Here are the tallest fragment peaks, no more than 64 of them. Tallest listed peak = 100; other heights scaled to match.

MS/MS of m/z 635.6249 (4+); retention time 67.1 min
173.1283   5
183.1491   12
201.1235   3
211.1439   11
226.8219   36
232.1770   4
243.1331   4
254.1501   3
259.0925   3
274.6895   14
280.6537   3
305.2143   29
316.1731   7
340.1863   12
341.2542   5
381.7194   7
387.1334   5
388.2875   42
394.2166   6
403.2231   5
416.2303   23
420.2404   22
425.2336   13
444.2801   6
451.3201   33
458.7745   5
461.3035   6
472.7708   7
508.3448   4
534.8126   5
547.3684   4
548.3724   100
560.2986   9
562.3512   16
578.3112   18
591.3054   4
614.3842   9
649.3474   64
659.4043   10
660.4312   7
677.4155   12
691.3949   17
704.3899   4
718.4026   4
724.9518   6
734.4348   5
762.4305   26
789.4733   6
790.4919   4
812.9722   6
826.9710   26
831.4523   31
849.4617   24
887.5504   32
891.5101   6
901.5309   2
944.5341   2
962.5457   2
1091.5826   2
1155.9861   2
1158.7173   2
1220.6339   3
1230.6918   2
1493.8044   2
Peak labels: 173.1283 -> internal IS-CO, 183.1491 -> internal PL-CO, 201.1235 -> internal IS, 211.1439 -> internal PL, 243.1331 -> internal LE, 259.0925 -> internal EE, 274.6895 -> y2 2+, 305.2143 -> tag ion, 340.1863 -> internal PLE, 420.2404 -> b1, 444.2801 -> y5 2+, 451.3201 -> y1, 548.3724 -> y2, 560.2986 -> b3-H2O, 562.3512 -> internal EK(tmtpro), 578.3112 -> b3, 649.3474 -> b4, 659.4043 -> y3-H2O, 660.4312 -> y6 2+, 677.4155 -> y3, 691.3949 -> internal EEK(tmtpro), 724.9518 -> y7 2+, 734.4348 -> a5, 762.4305 -> b5, 789.4733 -> y8 2+, 790.4919 -> y4, 826.9710 -> b10 2+, 831.4523 -> b6-H2O, 849.4617 -> b6, 887.5504 -> y5, 944.5341 -> b7-H2O, 962.5457 -> b7, 1091.5826 -> b8, 1220.6339 -> b9
Best hit: (tmtpro)-N(deam)GTAISLEEK(tmtpro)PLEPK(tmtpro), very high
Modified residues: a TMTpro tag on the N-terminus, deamidation on N1, a TMTpro tag on K10 and a TMTpro tag on K15
Chemical formula: C95[13C]21H194N20[15N]6O35
Calculated mass: 2538.4727 Da
Error: -0.9 ppm
Explained intensity: 71%
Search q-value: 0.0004
Order not shown by the fragments: G2-T3

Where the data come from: Proteolytic enzyme: trypsin. MS used: Orbitrap Fusion Lumos.